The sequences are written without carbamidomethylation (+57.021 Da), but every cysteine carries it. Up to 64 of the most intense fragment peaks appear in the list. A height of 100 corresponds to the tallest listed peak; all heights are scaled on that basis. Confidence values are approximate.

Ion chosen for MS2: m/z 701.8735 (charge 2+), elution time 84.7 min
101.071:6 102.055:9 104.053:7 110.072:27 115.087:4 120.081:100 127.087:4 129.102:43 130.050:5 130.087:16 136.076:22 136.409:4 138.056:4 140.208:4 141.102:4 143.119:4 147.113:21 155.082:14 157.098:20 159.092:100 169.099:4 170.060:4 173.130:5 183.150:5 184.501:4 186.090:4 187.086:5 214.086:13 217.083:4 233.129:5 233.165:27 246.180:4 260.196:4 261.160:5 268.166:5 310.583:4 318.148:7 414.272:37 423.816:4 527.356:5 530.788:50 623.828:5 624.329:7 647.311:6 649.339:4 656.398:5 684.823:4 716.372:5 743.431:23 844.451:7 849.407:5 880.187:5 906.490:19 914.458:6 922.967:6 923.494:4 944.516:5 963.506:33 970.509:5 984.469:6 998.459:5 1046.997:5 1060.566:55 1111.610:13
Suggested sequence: (carb)-IWPGYSELPAVK
Est. probability: 99%
PTMs: carbamylation on the N-terminus
Chemical formula: C67H99N15O18
Monoisotopic mass: 1401.7293 Da
Matched intensity: 60%
Bonds covered: 10 of 11
Protein: Cyclin-dependent kinase 11B (CDK11B, P21127)
Species: Homo sapiens
Precursor neutral mass: 1401.732 Da
Order not fixed by the main ion series: P9-A10
Peak assignments:
- imm. E, 102.055
- int. PG-CO, 127.087
- a1, 129.102
- y1-NH3, 130.087
- imm. Y, 136.076
- int. PA-CO, 141.102
- y1, 147.113
- int. PG, 155.082
- b1, 157.098
- imm. W, 159.092
- int. PA, 169.099
- int. SE, 217.083
- y2, 246.180
- int. PAV, 268.166
- int. PGY, 318.148
- y4, 414.272
- y5, 527.356
- y10 2+, 530.788
- y11 2+, 623.828
- y11 2+ M+1, 624.329
- y6, 656.398
- y7, 743.431
- y8, 906.490
- y9, 963.506
- y10, 1060.566

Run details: The material is from Homo sapiens. Sample conditions: strain: U2OS; treatment: hydroxyurea; time: 2 h; extract: His10-SUMO-2 conjugate purification (denaturing). Peptides were produced with trypsin as the protease. The method of fragmentation was HCD.